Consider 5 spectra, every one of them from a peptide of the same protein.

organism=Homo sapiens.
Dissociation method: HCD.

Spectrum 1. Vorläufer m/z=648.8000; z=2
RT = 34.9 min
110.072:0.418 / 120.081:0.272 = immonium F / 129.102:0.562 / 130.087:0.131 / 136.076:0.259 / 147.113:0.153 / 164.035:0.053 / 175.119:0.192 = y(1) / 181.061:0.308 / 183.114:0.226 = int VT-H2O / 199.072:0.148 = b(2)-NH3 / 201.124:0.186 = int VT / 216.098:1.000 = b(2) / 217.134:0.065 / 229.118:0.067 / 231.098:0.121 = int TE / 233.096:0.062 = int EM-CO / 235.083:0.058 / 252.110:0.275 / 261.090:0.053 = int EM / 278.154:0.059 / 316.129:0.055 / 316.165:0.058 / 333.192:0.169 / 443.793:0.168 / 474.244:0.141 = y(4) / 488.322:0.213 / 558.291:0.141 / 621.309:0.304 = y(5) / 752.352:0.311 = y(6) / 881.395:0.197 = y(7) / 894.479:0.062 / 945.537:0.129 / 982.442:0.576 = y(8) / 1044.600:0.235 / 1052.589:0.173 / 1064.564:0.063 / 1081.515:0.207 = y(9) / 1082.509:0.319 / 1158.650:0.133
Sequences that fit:
  SQVTEMFNQGR: 90%

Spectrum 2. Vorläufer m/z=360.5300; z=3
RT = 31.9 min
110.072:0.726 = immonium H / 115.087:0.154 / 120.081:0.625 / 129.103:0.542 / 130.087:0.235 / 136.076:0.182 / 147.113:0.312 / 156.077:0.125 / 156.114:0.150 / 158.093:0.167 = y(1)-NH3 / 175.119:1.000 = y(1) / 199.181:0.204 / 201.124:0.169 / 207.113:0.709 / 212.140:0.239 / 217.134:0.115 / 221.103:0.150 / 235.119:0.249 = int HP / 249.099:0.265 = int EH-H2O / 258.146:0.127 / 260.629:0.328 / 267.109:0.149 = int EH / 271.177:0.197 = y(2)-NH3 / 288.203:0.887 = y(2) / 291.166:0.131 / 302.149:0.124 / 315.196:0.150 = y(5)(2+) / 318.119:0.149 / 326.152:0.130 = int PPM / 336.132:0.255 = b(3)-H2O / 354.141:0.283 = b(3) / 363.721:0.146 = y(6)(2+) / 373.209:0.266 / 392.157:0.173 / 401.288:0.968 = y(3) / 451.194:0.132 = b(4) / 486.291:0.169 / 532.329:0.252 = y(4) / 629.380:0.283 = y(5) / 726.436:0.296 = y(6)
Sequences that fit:
  SEHPPMILR: 90%

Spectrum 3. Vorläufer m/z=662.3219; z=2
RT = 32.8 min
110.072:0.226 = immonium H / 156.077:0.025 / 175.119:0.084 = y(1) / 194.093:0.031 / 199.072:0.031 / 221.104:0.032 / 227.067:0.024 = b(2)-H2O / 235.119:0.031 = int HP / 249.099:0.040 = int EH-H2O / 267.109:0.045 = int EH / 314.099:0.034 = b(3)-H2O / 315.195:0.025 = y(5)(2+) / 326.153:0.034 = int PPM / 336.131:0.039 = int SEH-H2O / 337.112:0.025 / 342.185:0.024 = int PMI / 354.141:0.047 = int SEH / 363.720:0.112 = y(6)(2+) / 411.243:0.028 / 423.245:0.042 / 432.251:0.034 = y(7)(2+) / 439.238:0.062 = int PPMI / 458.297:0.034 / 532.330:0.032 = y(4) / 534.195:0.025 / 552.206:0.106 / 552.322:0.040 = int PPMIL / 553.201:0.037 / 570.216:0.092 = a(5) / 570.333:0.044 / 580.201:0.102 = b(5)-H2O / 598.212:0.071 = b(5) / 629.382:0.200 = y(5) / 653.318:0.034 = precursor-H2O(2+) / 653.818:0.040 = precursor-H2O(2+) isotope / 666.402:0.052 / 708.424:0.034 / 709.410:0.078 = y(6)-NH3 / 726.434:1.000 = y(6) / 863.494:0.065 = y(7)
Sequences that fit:
  EDSEHPPMILR: 99%

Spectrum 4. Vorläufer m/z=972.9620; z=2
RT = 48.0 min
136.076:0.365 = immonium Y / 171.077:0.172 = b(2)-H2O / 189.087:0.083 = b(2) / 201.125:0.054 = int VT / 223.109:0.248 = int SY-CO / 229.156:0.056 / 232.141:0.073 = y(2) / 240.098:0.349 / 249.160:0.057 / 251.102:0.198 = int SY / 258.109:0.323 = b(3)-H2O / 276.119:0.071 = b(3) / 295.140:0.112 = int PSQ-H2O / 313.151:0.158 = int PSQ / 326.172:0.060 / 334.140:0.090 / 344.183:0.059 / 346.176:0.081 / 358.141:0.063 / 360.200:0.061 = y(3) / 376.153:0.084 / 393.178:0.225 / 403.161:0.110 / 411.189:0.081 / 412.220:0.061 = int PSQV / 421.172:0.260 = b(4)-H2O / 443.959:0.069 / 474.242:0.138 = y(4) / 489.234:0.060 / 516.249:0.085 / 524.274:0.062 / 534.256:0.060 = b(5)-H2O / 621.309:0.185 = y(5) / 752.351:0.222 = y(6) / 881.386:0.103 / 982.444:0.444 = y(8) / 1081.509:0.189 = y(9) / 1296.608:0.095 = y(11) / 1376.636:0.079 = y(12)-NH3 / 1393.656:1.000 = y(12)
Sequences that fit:
  STSYLPSQVTEMFNQGR: 99%

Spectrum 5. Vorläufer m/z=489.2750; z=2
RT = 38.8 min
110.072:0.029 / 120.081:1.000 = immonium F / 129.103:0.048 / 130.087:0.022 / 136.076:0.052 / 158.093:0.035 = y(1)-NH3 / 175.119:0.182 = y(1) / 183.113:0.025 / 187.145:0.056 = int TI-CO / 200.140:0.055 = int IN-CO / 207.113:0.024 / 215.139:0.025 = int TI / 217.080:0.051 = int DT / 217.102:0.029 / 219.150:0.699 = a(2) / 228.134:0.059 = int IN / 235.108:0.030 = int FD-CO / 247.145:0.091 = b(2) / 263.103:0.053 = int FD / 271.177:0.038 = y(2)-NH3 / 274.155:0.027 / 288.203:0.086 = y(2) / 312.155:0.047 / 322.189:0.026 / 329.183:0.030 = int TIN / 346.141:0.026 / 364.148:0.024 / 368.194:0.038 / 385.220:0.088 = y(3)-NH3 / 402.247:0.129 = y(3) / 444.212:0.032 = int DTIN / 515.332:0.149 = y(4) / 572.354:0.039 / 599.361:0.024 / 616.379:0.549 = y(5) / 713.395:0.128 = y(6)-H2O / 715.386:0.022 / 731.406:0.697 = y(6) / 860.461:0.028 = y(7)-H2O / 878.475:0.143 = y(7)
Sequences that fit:
  VFDTINLR: 99%

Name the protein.
WD repeat domain phosphoinositide-interacting protein 2 (WIPI2, Q9Y4P8).

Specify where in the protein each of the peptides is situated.
VFDTINLR (186-193), STSYLPSQVTEMFNQGR (302-318), SQVTEMFNQGR (308-318), EDSEHPPMILR (442-452), SEHPPMILR (444-452).

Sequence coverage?
The peptides include 36 of the 454 residues of the protein (8%).